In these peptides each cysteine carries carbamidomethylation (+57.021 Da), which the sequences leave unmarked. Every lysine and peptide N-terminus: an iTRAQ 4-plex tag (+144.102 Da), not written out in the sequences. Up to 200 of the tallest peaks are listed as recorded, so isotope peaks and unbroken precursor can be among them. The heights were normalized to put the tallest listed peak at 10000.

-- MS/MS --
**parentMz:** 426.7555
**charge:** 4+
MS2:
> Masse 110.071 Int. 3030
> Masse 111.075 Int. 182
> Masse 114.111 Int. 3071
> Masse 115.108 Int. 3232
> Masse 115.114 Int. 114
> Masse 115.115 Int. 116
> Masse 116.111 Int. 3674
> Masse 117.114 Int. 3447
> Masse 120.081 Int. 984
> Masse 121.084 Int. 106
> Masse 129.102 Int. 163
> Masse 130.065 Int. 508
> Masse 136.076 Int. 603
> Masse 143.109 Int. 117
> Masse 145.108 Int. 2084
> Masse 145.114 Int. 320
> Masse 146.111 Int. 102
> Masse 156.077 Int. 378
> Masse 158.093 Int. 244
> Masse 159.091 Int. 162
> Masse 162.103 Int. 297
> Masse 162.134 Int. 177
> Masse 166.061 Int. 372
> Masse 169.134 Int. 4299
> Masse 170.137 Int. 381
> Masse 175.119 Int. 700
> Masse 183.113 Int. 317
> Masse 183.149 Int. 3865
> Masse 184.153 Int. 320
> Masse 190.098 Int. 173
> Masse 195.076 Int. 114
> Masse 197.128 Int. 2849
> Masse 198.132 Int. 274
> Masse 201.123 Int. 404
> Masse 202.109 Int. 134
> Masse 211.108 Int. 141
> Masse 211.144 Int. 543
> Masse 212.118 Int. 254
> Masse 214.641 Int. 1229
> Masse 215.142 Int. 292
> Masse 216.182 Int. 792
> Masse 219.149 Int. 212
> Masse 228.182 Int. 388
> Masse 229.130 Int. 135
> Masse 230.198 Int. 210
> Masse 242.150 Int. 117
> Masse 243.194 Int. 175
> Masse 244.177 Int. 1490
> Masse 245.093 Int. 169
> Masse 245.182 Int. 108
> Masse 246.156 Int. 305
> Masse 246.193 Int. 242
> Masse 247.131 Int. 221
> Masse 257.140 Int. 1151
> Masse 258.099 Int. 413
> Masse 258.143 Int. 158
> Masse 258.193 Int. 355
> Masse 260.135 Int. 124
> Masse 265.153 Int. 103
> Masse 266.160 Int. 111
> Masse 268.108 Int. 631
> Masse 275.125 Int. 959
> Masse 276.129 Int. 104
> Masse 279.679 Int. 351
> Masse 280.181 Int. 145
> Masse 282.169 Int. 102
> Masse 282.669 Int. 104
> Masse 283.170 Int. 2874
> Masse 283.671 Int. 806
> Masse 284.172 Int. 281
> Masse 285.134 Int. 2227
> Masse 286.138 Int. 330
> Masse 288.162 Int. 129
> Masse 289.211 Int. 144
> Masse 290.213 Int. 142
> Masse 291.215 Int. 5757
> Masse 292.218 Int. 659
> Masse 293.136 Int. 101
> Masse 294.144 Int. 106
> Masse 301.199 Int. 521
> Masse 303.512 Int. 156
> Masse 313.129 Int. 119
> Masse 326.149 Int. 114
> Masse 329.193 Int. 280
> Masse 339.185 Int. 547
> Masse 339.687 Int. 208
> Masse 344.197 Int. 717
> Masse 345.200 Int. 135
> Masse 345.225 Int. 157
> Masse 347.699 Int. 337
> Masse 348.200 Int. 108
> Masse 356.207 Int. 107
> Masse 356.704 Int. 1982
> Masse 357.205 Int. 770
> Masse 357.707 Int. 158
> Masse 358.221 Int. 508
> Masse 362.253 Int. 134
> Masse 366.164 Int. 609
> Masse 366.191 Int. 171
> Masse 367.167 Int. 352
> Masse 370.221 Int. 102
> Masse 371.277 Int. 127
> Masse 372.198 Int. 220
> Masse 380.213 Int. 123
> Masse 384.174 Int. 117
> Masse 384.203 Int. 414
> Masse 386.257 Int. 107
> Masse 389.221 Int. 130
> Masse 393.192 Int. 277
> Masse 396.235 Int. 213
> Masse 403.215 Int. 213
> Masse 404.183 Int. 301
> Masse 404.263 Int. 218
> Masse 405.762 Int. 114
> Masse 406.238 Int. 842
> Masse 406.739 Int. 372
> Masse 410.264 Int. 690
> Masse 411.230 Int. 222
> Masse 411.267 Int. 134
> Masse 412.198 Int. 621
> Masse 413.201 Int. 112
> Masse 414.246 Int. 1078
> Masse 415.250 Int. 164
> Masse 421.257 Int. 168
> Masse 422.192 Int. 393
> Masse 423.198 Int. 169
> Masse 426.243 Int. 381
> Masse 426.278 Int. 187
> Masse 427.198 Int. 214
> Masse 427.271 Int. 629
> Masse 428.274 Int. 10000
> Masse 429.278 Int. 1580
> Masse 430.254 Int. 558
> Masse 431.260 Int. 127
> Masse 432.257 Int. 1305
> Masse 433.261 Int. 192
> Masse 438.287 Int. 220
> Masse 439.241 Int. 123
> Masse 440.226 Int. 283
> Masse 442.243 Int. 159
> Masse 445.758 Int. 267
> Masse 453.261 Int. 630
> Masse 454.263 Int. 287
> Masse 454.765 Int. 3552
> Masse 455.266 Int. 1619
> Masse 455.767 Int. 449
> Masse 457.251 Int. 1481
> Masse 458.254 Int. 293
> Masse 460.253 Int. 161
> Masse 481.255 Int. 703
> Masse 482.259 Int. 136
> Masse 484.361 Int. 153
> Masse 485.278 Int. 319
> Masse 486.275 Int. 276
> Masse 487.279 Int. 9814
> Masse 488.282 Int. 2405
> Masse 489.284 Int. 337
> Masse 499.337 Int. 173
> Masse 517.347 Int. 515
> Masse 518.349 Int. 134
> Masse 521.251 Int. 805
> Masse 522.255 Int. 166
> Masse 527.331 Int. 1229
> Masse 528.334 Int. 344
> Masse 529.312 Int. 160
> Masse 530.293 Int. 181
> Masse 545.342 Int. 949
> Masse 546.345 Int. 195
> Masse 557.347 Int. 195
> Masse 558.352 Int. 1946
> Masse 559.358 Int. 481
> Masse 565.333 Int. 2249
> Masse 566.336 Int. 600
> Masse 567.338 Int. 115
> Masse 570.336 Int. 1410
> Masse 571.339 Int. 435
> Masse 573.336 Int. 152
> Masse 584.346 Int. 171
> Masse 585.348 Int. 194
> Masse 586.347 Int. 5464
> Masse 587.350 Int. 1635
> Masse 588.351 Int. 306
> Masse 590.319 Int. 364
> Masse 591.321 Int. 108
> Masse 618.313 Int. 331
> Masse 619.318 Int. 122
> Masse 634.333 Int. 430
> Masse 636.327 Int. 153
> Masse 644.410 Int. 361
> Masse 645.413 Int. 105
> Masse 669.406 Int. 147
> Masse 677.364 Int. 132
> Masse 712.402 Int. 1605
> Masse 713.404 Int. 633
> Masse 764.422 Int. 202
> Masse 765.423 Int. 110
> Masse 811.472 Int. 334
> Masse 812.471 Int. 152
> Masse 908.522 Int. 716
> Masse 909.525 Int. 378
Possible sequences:
* VWGVPIPVFHHK, probability 0.99
Calculated monoisotopic mass: 1702.9915 Da
Share of listed intensity explained: 67%
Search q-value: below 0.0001
Taxon: Mus musculus
Precursor neutral mass: 1702.993 Da
Order not shown by the fragments: P5-I6
Peaks accounted for:
y1 291.215
y2++ 214.641
y3 565.333
y3++ 283.170
y4 712.402
y4++ 356.704
y5 811.472
y5++ 406.238
y6 908.522
y6++ 454.765
y6+++ 303.512
b1 244.177
b2 430.254
b3 487.279
b4 586.347
y2-H2O 410.264
a1 216.182
a4 558.352
internal-VP-CO 169.134
internal-PI-CO 183.149
internal-VP 197.128
internal-PI 211.144
internal-HH-CO 247.131
internal-FH-CO 257.140
internal-HH 275.125
internal-FH 285.134
internal-PVF 344.197
internal-VFH 384.203
internal-FHH 422.192
internal-WGVP 440.226
internal-PVFH 481.255
internal-PVFHH 618.313
H immonium 110.071
F immonium 120.081
W immonium 159.091
tag ion 145.108
reporter ion 114.111
reporter ion 115.108
reporter ion 115.114
reporter ion 115.115
reporter ion 116.111
reporter ion 117.114
H immonium iso1 111.075
F immonium iso1 121.084
tag ion iso1 146.111
internal-VP-CO iso1 170.137
internal-PI-CO iso1 184.153
internal-VP iso1 198.132
y2++ iso1 215.142
b1 iso1 245.182
internal-FH-CO iso1 258.143
internal-HH iso1 276.129
y3++ iso1 283.671
y3++ iso2 284.172
internal-FH iso1 286.138
y1 iso1 292.218
internal-PVF iso1 345.200
y4++ iso1 357.205
y4++ iso2 357.707
y5++ iso1 406.739
y2-H2O iso1 411.267
internal-FHH iso1 423.198
b2 iso1 431.260
y6++ iso1 455.266
y6++ iso2 455.767
internal-PVFH iso1 482.259
b3 iso1 488.282
b3 iso2 489.284
a4 iso1 559.358
y3 iso1 566.336
y3 iso2 567.338
b4 iso1 587.350
b4 iso2 588.351
internal-PVFHH iso1 619.318
y4 iso1 713.404
y5 iso1 812.471
y6 iso1 909.525

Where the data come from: The analysed material came from Mus musculus. Sample details: material: sperm; itraq mix: Cmtm4 knockout and wild type. The proteins had been digested by trypsin. Run on Q Exactive.